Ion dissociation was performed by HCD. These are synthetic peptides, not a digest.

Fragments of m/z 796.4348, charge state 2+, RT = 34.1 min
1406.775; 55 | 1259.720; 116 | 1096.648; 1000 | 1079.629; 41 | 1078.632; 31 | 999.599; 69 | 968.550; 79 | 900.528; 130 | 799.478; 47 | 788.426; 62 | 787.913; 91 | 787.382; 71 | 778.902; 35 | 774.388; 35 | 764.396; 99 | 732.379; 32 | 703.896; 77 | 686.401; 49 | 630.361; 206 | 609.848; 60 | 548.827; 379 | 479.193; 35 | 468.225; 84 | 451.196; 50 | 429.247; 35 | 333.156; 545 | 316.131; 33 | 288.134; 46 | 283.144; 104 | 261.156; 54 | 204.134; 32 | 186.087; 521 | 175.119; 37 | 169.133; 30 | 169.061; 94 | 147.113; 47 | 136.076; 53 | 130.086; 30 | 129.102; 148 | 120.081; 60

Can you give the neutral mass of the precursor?
1590.855 Da = 2 × (m/z − 1.00728).

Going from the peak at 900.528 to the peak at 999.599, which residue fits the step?
A residue mass of 99.068, that of valine (V), matches the observed gap of 99.071.

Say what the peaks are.
1096.65: y11
333.16: b3
186.09: b2
548.83: y11++
630.36: y12++
129.10: y1-H2O
900.53: y9
1259.72: y12
169.06: b2-NH3
787.91: parent-NH3++
703.90: y13++
999.60: y10
120.08: immonium F
1406.78: y13
261.16: y3
136.08: immonium Y
686.40: y7
147.11: y1
799.48: y8
1079.63: y11-NH3
429.25: y5
479.19: b4-NH3
316.13: b3-NH3
204.13: y2
1078.63: y11-H2O
130.09: y1-NH3

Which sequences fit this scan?
GQFYPVTLRTPAGGK
Match confidence: 99%

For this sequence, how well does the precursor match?
The calculated value is m/z 796.4332, and the resulting error is +2.0 ppm.

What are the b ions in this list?
b2 and b3.

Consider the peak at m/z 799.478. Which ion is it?
The peak at m/z 799.478 is the ion y8, which here means the last 8 residues (LRTPAGGK), charge 1+.